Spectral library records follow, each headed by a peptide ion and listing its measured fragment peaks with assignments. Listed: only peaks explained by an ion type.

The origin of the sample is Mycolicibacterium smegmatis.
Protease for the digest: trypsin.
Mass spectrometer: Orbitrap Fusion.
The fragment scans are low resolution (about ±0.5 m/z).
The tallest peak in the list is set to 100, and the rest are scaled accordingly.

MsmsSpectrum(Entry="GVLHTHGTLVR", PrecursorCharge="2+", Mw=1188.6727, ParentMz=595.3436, ions=[(129.11, 100, "a2"), (175.10, 16, "y1"), (379.18, 9, "a4"), (460.85, 28, "y8^2+"), (508.29, 13, "b5"), (517.34, 18, "y9^2+"), (545.30, 26, "y5"), (586.44, 25, "precursor-18^2+"), (682.46, 43, "y6"), (783.45, 54, "y7"), (803.46, 10, "b8"), (920.58, 20, "y8")])
Confidence: confident, 99%

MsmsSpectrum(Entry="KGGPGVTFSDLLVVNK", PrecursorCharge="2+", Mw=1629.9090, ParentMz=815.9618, ions=[(129.13, 91, "y1-18"), (147.14, 35, "y1"), (215.15, 42, "a3"), (226.15, 45, "b3-17"), (243.17, 27, "b3"), (244.19, 31, "y2-17"), (261.17, 100, "y2"), (360.25, 73, "y3"), (397.25, 27, "b5"), (459.29, 32, "y4"), (468.27, 27, "a6"), (496.31, 42, "b6"), (946.48, 41, "b10"), (1059.61, 69, "b11"), (1172.66, 54, "b12"), (1271.70, 41, "b13")])
Confidence: confident, 99%

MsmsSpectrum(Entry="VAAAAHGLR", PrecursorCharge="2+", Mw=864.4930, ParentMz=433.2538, ions=[(143.12, 100, "a2"), (157.08, 7, "y1-18"), (171.14, 63, "b2"), (175.18, 32, "y1"), (214.12, 12, "a3"), (241.88, 47, "y4^2+"), (277.34, 18, "y5^2+"), (285.14, 8, "a4"), (296.17, 7, "b4-17"), (312.72, 27, "y6^2+"), (345.18, 25, "y3"), (348.39, 30, "y7^2+"), (366.24, 7, "b5-18"), (465.32, 8, "y4-17"), (482.28, 31, "y4"), (483.16, 8, "y4 isotope"), (553.39, 35, "y5"), (554.39, 8, "y5 isotope"), (624.43, 41, "y6"), (678.45, 7, "y7-17"), (695.48, 55, "y7"), (766.53, 30, "y8"), (767.60, 8, "y8 isotope")])
Confidence: confident, 99%

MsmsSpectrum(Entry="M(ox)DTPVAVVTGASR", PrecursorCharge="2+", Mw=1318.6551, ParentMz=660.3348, ions=[(235.22, 56, "a2"), (263.08, 72, "b2"), (364.12, 31, "b3"), (491.32, 30, "y5"), (590.23, 48, "y6"), (689.41, 27, "y7"), (760.54, 63, "y8"), (761.60, 22, "y8 isotope"), (956.62, 100, "y10")])
Confidence: confident, 99%